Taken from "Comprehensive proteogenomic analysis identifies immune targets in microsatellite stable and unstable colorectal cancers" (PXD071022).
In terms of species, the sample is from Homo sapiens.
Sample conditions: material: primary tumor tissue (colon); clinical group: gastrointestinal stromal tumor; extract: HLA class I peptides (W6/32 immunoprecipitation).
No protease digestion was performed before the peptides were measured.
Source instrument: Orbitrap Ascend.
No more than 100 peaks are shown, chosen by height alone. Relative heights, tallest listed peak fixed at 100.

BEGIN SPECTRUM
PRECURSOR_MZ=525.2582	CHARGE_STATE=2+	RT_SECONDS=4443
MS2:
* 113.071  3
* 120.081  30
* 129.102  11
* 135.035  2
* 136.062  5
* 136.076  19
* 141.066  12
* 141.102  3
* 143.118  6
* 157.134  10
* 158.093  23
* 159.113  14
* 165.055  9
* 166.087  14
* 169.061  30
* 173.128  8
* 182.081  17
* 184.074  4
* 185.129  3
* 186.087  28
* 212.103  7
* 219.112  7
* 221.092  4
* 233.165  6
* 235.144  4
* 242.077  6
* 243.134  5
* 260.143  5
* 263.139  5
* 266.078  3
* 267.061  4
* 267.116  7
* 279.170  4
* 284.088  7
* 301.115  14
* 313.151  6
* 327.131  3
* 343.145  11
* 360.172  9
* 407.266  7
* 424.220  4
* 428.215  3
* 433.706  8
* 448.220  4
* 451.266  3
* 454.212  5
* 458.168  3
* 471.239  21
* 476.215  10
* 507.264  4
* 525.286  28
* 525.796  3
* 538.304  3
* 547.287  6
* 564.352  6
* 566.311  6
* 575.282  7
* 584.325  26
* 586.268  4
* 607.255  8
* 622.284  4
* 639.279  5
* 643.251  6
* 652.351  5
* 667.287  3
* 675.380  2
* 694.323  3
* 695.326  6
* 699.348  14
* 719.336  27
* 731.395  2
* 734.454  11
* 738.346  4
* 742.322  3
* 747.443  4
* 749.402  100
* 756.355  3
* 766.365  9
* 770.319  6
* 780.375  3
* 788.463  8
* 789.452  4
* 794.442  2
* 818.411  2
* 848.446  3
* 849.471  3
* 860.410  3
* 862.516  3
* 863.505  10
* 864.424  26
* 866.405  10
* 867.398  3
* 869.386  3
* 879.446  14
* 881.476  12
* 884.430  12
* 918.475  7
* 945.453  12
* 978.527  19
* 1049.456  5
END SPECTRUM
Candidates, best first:
1) NADPNMKLF 99%
Modified residues: none | Chemical formula: C46H72N12O14S | Monoisotopic mass: 1048.5012 Da | Precursor error: +0.6 ppm | Bond coverage: 7 of 8 | Neutral mass: 1048.502 Da
Ions assigned:
749.402	y6
120.081	imm F
169.061	b2-17
186.087	b2
864.424	y7
584.325	internal PNMKL
158.093	a2
471.239	internal PNMK
301.115	b3
166.087	y1
884.430	b8
343.145	internal PNM
284.088	b3-17
407.266	y3
643.251	b6
652.351	y5
279.170	y2
538.304	y4
458.168	internal DPNM
867.398	b8-17
327.131	internal DPN